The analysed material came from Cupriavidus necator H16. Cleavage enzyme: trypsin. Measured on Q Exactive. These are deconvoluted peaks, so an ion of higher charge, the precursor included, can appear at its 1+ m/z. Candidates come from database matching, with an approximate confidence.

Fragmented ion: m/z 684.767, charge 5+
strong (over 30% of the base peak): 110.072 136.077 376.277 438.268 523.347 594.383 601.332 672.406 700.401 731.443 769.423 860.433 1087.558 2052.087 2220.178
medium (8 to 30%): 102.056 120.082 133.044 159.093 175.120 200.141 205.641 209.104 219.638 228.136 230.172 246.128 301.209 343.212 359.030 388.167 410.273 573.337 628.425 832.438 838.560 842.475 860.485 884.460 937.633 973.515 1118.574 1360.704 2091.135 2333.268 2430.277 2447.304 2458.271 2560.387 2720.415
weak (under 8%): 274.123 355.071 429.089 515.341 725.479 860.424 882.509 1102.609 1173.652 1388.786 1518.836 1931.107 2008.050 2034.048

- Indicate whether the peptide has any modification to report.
  Yes, it bears a TMT 6/10/11-plex tag on the N-terminus, carbamidomethylation on C5, carbamidomethylation on C10, a TMT 6/10/11-plex tag on K12 and a TMT 6/10/11-plex tag on K23.

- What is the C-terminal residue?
  It is lysine (K).

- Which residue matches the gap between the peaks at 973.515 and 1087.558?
  The match is asparagine (N): gap 114.043, residue mass 114.043.

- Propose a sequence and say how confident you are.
  (tmt)-AHYVC(cam)LNIEC(cam)GK(tmt)ETLAELEHAFK(tmt) (prob. 0.99)

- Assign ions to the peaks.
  [(102.056, "imm. E"), (110.072, "imm. H"), (120.082, "imm. F"), (133.044, "imm. C(cam)"), (136.077, "imm. Y"), (200.141, "internal LN-CO"), (209.104, "internal HA"), (219.638, "b(2) 2+"), (228.136, "internal LN"), (230.172, "cleaved tag"), (246.128, "internal C(cam)L-CO"), (274.123, "internal C(cam)L"), (301.209, "b(1)"), (376.277, "y(1)"), (388.167, "internal C(cam)LN"), (410.273, "a(2)"), (438.268, "b(2)"), (523.347, "y(2)"), (573.337, "a(3)"), (594.383, "y(3)"), (601.332, "b(3)"), (672.406, "a(4)"), (700.401, "b(4)"), (731.443, "y(4)"), (832.438, "a(5)"), (842.475, "y(5)-H2O"), (860.433, "b(5)"), (860.485, "y(5)"), (973.515, "b(6)"), (1087.558, "b(7)"), (1102.609, "y(7)"), (1173.652, "y(8)"), (1360.704, "y(19) 2+"), (1931.107, "y(13)"), (2091.135, "y(14)"), (2220.178, "y(15)"), (2333.268, "y(16)"), (2430.277, "y(17)-NH3"), (2447.304, "y(17)"), (2560.387, "y(18)"), (2720.415, "y(19)")]

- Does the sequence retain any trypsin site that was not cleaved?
  1; cleavage was missed after K12.

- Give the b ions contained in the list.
  b1, b2, b3, b4, b5, b6 and b7.

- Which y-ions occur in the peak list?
  y1, y2, y3, y4, y5, y7, y8, y13, y14, y15, y16, y17, y18 and y19.